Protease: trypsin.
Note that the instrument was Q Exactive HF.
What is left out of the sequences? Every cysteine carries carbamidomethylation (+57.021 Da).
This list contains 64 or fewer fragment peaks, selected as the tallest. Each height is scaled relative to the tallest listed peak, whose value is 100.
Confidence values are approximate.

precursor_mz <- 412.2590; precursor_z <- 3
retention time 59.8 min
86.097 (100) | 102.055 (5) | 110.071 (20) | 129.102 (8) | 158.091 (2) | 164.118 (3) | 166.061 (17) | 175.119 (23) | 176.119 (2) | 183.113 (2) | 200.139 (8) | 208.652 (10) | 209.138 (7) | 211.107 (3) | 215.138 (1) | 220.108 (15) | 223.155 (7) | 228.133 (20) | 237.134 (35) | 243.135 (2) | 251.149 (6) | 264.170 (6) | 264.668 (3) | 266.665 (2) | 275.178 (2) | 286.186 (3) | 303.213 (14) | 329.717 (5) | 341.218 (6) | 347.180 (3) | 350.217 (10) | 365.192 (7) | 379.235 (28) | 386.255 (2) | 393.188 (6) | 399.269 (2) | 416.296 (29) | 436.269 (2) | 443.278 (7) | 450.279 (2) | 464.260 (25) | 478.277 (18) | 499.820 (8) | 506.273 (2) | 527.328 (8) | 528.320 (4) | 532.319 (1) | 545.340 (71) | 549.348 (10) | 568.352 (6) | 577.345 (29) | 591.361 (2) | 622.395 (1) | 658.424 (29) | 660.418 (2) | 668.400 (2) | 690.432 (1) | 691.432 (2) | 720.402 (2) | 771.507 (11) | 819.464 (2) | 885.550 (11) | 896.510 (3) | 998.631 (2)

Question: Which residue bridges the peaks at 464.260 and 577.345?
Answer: A residue mass of 113.084, that of leucine or isoleucine (L/I), matches the observed gap of 113.085.

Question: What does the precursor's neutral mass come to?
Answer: By the relation M = (m/z − 1.00728) × 3, M is 1233.755 Da.

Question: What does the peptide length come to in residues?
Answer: Residues: 10.

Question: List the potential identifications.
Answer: VHINILEIKR
Confidence in the match: 99%
Also possible: -

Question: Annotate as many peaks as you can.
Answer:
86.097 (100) immonium L/I | 102.055 (5) immonium E | 110.071 (20) immonium H | 129.102 (8) ? | 158.091 (2) y1-NH3 | 164.118 (3) ? | 166.061 (17) ? | 175.119 (23) y1 | 176.119 (2) ? | 183.113 (2) ? | 200.139 (8) y3-NH3^2 | 208.652 (10) y3^2 | 209.138 (7) a2 | 211.107 (3) ? | 215.138 (1) int. LE-CO | 220.108 (15) ? | 223.155 (7) int. HI-CO | 228.133 (20) int. IN | 237.134 (35) b2 | 243.135 (2) int. LE | 251.149 (6) int. HI | 264.170 (6) y4-H2O^2 | 264.668 (3) ? | 266.665 (2) ? | 275.178 (2) ? | 286.186 (3) y2-NH3 | 303.213 (14) y2 | 329.717 (5) y5^2 | 341.218 (6) int. INI | 347.180 (3) ? | 350.217 (10) b3 | 365.192 (7) int. HIN | 379.235 (28) y9^3 | 386.255 (2) y6^2 | 393.188 (6) ? | 399.269 (2) y3-NH3 | 416.296 (29) y3 | 436.269 (2) a4 | 443.278 (7) y7^2 | 450.279 (2) ? | 464.260 (25) b4 | 478.277 (18) int. HINI | 499.820 (8) y8^2 | 506.273 (2) ? | 527.328 (8) y4-H2O | 528.320 (4) ? | 532.319 (1) ? | 545.340 (71) y4 | 549.348 (10) a5 | 568.352 (6) y9^2 | 577.345 (29) b5 | 591.361 (2) ? | 622.395 (1) ? | 658.424 (29) y5 | 660.418 (2) ? | 668.400 (2) ? | 690.432 (1) b6 | 691.432 (2) ? | 720.402 (2) ? | 771.507 (11) y6 | 819.464 (2) b7 | 885.550 (11) y7 | 896.510 (3) ? | 998.631 (2) y8